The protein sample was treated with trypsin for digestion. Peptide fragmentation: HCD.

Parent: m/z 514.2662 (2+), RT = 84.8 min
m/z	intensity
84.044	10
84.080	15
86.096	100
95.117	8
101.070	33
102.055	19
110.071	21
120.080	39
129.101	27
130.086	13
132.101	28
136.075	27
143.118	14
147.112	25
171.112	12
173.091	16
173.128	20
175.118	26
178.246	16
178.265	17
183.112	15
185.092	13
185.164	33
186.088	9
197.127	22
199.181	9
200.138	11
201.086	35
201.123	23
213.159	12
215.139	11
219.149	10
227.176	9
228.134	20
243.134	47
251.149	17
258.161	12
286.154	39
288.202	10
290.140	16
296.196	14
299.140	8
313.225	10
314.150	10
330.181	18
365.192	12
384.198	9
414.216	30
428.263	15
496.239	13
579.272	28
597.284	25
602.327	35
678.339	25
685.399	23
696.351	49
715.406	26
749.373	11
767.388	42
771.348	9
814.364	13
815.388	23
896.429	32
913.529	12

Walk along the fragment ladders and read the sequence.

The precursor ion (m/z 514.2662, charge 2+) has a neutral mass of 1026.518 Da.

The b ladder begins at 1.007 (a proton) and is read from the N-terminus:
b2 251.149: +250.142 = possibly H + L/I
b3 365.192: +114.043 = N
b4 496.239: +131.047 = M
b5 597.284: +101.045 = T
b6 696.351: +99.067 = V
b7 767.388: +71.037 = A
b8 896.429: +129.041 = E
Step from the last b ion to MH+ less water: 113.09 = L/I

The steps fix {250.142}NMTVAEL, where a mass stands for residues that they leave open. I and L are not distinguished.

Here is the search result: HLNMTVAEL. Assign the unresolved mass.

250.142 = HL (calculated 250.143)
The peptide's calculated mass is 1026.517 Da.

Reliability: very strong, 99%
Annotation:
84.044 → Imm-E-H2O
86.096 → Imm-L/I
102.055 → Imm-E
110.071 → Imm-H
132.101 → y1
243.134 → y2-H2O
251.149 → b2
290.140 → b5-H2O++
299.140 → b5++
365.192 → b3
384.198 → b7++
496.239 → b4
579.272 → b5-H2O
597.284 → b5
678.339 → b6-H2O
696.351 → b6
749.373 → b7-H2O
767.388 → b7
896.429 → b8